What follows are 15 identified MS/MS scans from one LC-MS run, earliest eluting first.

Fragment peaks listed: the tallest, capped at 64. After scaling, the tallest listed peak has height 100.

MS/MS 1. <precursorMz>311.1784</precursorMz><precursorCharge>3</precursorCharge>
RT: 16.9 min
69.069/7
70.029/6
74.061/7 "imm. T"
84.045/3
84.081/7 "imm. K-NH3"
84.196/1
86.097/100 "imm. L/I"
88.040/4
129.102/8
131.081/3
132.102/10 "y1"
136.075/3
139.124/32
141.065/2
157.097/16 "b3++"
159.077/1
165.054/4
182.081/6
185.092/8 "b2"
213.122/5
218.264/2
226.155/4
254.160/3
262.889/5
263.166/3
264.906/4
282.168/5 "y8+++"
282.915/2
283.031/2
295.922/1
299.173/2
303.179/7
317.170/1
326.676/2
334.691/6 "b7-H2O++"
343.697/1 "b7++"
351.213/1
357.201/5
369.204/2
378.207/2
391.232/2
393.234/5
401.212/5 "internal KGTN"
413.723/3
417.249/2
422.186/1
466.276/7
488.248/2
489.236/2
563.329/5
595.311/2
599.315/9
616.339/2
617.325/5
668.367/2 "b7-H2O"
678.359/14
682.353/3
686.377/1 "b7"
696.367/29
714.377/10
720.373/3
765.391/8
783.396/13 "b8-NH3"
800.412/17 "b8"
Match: SPKSKGTNL
Probability correct: 0.85
Runners-up: none of these (prob. 0.15)

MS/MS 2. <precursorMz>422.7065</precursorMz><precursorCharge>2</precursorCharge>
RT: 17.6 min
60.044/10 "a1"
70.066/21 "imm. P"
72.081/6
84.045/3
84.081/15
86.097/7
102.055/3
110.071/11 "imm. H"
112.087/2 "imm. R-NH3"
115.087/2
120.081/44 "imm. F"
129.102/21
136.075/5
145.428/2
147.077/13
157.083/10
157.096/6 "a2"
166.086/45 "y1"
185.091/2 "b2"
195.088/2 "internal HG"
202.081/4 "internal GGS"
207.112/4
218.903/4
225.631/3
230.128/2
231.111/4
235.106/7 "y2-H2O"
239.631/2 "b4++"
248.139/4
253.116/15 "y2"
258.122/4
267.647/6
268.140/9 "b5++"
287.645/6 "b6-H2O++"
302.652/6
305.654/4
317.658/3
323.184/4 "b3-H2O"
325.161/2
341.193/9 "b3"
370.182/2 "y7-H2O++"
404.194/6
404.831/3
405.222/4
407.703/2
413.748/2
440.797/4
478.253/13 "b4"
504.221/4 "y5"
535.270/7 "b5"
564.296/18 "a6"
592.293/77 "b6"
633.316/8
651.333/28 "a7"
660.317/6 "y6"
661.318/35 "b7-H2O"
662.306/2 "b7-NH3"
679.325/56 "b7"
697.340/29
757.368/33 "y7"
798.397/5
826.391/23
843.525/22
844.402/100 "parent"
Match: SPRHGGSF
Probability correct: 0.99

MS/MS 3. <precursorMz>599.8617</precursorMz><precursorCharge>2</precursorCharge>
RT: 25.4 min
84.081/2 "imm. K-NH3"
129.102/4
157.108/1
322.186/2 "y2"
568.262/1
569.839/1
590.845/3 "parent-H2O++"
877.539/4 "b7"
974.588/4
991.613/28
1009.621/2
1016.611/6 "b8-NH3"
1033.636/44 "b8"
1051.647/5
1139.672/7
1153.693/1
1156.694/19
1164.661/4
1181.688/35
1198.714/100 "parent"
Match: RIKPRPERF
Probability correct: 0.90

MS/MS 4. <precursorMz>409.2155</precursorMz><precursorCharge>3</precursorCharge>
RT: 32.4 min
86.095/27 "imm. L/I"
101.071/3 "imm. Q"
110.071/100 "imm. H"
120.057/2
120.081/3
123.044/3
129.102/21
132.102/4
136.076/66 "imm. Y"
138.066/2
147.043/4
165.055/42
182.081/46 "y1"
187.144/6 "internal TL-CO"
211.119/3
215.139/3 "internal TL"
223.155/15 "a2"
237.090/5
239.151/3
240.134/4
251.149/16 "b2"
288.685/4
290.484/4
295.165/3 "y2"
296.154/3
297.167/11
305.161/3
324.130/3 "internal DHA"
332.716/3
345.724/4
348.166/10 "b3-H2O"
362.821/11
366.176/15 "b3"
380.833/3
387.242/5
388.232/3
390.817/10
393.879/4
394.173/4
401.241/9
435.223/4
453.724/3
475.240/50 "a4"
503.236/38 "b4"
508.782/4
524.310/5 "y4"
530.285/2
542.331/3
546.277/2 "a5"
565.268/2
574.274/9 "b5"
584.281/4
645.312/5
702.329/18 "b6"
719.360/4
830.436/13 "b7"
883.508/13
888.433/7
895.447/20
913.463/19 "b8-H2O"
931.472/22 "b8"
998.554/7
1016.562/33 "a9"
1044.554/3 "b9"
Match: HLDHAQKTLY
Probability correct: 0.99

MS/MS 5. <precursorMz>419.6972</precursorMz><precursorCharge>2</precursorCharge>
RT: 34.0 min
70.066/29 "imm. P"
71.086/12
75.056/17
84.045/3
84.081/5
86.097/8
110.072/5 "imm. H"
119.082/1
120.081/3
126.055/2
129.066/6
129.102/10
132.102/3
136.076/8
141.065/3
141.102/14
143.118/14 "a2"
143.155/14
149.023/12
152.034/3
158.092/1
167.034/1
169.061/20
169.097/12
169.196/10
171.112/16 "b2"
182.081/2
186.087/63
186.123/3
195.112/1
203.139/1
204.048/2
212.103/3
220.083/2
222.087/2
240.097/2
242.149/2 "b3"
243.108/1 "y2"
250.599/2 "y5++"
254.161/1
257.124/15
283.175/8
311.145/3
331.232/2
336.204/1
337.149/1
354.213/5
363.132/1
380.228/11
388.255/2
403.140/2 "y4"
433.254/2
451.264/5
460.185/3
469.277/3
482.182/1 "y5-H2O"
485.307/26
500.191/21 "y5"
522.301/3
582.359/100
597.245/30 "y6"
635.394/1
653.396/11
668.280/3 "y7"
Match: AVAPPGCSH
Probability correct: 0.99

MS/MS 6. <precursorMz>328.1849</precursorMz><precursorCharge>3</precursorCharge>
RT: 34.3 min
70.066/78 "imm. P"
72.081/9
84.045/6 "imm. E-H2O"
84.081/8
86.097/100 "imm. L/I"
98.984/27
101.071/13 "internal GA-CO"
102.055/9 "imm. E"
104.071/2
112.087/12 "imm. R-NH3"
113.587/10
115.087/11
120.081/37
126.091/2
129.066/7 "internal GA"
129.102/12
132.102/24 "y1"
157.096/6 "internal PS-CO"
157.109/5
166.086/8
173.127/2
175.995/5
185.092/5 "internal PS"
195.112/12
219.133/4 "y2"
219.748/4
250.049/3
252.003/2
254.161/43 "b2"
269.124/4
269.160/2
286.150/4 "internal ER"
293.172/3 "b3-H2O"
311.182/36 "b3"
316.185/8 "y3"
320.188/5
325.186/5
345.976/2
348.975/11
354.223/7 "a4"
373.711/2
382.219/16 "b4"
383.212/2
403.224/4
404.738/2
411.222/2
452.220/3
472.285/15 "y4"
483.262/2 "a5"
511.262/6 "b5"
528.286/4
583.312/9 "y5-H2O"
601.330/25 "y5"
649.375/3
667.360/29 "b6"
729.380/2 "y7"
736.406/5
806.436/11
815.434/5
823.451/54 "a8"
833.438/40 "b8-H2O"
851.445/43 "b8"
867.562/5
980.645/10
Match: RPGAERPSL
Probability correct: 0.99

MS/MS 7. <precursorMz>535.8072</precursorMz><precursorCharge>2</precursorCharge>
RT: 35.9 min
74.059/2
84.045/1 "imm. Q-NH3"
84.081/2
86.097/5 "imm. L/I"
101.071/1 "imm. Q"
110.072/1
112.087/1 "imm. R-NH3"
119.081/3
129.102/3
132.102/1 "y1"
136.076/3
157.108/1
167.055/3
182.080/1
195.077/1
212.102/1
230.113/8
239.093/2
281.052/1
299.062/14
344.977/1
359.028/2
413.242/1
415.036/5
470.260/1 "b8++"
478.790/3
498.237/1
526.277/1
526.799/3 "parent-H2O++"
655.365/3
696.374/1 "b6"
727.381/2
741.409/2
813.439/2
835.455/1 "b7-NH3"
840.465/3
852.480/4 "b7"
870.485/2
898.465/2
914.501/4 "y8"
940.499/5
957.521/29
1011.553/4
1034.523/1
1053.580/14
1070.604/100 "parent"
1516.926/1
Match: RPNQSLRSI
Probability correct: 0.90

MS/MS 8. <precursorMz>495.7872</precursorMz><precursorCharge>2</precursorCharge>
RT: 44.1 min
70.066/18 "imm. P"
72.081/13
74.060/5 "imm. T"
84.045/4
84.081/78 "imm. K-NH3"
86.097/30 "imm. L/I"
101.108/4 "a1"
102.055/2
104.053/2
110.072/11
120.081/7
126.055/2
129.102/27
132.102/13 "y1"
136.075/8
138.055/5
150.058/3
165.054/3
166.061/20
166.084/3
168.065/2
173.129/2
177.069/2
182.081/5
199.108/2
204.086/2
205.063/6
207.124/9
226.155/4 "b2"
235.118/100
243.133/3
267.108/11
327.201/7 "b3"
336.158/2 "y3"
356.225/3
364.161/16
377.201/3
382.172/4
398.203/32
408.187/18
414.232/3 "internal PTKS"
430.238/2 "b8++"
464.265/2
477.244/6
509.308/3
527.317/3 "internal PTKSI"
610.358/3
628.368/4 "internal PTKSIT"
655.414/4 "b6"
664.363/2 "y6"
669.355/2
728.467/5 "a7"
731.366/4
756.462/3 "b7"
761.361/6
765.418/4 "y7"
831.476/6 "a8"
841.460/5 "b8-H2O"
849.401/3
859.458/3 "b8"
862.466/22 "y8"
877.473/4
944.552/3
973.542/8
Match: KPTKSITCL
Probability correct: 0.99

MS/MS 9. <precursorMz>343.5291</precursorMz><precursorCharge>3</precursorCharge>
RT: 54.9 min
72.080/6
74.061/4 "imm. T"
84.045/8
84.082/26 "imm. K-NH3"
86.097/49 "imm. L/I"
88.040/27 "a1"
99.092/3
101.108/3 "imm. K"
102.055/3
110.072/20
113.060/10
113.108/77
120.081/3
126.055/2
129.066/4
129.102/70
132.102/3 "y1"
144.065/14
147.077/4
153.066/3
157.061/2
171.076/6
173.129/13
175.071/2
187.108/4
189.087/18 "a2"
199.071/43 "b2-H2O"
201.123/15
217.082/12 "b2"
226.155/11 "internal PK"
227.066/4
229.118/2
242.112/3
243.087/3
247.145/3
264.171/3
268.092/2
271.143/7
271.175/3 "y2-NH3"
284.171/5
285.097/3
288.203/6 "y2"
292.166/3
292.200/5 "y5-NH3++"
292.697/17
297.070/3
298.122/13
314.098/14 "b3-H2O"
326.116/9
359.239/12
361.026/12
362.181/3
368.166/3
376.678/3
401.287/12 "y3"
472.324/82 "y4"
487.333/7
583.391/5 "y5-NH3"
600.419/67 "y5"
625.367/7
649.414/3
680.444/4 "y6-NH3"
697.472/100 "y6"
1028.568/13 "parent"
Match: DTDPKALRL
Probability correct: 0.99

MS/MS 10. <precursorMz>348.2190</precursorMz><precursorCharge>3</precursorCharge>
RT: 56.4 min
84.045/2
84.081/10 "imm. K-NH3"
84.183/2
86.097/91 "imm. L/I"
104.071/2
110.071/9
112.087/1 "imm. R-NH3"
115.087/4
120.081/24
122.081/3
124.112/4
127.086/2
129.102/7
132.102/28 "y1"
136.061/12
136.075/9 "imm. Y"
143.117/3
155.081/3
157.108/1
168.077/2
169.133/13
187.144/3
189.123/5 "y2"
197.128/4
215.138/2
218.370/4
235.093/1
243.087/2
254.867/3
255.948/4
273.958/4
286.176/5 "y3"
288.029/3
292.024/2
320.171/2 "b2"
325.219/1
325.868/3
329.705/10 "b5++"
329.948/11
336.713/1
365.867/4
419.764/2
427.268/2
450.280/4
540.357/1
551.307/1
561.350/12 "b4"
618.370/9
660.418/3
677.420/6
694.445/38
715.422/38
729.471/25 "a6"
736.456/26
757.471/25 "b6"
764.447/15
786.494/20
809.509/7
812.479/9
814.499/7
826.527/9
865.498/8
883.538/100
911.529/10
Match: RYIKPVPGL
Probability correct: 0.99

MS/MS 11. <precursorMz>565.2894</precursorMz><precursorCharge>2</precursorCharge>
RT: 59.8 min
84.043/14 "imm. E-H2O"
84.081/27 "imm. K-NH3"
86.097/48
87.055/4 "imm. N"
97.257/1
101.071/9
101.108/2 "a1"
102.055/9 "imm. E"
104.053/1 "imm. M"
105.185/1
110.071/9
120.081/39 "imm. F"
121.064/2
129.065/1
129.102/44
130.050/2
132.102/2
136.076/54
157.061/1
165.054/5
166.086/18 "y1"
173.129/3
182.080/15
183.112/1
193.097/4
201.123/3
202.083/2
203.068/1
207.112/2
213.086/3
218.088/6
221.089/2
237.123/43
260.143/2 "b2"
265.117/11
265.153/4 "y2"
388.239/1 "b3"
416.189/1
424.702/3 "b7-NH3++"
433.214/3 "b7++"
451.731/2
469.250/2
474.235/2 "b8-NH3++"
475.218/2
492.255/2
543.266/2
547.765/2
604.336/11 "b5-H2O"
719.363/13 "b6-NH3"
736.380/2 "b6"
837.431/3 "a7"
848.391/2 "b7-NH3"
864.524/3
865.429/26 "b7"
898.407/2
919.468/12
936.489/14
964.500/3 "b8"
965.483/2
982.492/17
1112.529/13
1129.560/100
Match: KMKFSNEVF
Probability correct: 0.99

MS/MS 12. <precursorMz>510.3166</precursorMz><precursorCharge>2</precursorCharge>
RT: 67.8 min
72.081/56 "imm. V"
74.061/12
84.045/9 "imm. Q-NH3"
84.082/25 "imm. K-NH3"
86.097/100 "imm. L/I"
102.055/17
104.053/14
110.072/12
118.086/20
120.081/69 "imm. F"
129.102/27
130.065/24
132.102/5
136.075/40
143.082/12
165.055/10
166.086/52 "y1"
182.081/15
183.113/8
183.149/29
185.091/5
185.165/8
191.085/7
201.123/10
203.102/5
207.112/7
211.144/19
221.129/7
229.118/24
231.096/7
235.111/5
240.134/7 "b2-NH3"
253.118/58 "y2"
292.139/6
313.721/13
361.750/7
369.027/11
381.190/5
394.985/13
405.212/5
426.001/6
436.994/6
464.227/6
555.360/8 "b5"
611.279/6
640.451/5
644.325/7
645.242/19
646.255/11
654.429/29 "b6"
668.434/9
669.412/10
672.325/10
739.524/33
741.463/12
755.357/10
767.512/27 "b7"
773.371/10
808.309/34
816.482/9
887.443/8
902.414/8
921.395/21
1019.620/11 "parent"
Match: KQKGIVISF
Probability correct: 0.99

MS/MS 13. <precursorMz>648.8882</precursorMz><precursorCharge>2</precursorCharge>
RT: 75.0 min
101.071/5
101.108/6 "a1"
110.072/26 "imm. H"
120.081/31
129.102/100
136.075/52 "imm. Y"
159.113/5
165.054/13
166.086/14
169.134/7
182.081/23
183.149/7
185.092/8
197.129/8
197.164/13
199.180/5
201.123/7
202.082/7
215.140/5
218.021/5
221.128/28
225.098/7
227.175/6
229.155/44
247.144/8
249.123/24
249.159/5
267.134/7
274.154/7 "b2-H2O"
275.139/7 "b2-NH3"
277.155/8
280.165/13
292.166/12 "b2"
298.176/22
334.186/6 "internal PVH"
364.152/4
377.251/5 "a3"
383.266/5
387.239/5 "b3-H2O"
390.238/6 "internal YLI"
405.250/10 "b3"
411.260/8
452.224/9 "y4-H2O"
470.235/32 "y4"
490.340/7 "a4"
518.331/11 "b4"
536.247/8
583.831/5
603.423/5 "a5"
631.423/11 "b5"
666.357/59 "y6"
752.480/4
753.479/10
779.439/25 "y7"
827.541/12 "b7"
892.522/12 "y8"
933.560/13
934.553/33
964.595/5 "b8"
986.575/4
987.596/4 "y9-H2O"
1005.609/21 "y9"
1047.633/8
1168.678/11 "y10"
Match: KYLILPVHSNI
Probability correct: 0.99

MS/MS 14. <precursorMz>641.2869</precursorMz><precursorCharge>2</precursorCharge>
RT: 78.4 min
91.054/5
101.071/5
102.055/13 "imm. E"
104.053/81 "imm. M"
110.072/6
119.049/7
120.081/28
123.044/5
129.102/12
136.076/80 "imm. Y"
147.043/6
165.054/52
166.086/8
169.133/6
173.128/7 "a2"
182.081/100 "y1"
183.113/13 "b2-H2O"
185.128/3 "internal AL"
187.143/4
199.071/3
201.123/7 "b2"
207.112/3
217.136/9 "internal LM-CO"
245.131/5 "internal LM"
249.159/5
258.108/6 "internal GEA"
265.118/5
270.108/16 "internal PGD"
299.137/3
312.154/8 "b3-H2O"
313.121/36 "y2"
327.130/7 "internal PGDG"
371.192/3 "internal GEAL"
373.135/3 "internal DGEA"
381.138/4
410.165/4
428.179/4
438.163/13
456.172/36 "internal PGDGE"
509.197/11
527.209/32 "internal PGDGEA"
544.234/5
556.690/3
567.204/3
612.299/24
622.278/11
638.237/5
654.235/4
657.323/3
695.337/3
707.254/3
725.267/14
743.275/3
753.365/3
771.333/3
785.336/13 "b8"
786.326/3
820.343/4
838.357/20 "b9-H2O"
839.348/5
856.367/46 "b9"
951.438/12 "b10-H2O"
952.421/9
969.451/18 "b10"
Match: LSEPGDGEALMY
Probability correct: 0.99

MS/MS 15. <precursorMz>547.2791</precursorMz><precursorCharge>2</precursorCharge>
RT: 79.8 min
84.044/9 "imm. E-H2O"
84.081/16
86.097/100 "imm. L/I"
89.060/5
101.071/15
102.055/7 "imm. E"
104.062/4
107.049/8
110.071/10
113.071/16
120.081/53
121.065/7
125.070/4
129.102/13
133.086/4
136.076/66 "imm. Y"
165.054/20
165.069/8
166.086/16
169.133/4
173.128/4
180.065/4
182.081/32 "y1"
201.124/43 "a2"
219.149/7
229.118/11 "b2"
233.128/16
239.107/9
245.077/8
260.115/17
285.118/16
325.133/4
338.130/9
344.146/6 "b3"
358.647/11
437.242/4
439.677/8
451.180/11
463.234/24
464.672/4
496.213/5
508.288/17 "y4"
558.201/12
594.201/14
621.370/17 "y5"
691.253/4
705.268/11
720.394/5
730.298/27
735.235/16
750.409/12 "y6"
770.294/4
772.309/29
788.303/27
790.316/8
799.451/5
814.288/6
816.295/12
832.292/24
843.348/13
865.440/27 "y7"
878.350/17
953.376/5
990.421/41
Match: DLDEIVARY
Probability correct: 0.99

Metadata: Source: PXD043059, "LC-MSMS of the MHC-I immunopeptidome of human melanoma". Organism: Homo sapiens. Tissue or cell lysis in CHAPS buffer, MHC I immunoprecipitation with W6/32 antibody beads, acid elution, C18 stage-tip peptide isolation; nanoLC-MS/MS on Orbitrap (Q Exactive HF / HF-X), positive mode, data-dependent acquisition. Conditions of this sample: extract: MHC class I immunoprecipitated peptides. Proteolytic digestion was not part of the sample preparation.